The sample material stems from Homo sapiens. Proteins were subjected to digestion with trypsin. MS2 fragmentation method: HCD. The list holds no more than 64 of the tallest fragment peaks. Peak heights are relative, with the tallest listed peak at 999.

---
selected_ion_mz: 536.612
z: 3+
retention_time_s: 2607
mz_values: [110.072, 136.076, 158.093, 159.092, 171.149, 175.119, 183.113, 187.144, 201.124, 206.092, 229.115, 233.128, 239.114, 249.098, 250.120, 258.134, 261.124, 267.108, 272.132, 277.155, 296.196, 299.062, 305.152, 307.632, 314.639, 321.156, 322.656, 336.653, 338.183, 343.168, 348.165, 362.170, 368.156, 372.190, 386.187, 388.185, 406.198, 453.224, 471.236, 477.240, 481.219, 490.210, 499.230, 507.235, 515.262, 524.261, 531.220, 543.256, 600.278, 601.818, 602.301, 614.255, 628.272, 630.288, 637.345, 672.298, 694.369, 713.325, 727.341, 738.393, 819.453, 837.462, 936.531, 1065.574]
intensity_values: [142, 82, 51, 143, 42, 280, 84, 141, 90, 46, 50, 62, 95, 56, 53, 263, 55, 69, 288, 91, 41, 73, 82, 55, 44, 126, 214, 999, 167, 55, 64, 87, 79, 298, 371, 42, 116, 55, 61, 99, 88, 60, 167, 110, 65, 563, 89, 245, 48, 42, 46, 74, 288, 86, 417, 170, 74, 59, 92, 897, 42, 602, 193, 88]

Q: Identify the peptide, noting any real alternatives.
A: [+42.0106]-VYTHEVVTLWYR
Probability correct: 99%

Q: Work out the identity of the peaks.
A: 175.119 -> y1; 338.183 -> y2; 524.261 -> y3; 637.345 -> y4; 738.393 -> y5; 837.462 -> y6; 936.531 -> y7; 1065.574 -> y8; 601.818 -> y9(2+); 305.152 -> b2; 406.198 -> b3; 543.256 -> b4; 272.132 -> b4(2+); 672.298 -> b5; 336.653 -> b5(2+); 386.187 -> b6(2+); 158.093 -> y1-NH3; 321.156 -> y2-NH3; 507.235 -> y3-NH3; 819.453 -> y6-H2O; 388.185 -> b3-H2O; 477.240 -> b8-H2O(2+); 277.155 -> a2; 515.262 -> a4; 183.113 -> int VT-H2O; 201.124 -> int VT; 239.114 -> int TH; 249.098 -> int HE-H2O; 267.108 -> int HE; 368.156 -> int THE; 531.220 -> int YTHE; 110.072 -> immonium H; 136.076 -> immonium Y; 159.092 -> immonium W

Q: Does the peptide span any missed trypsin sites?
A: None present.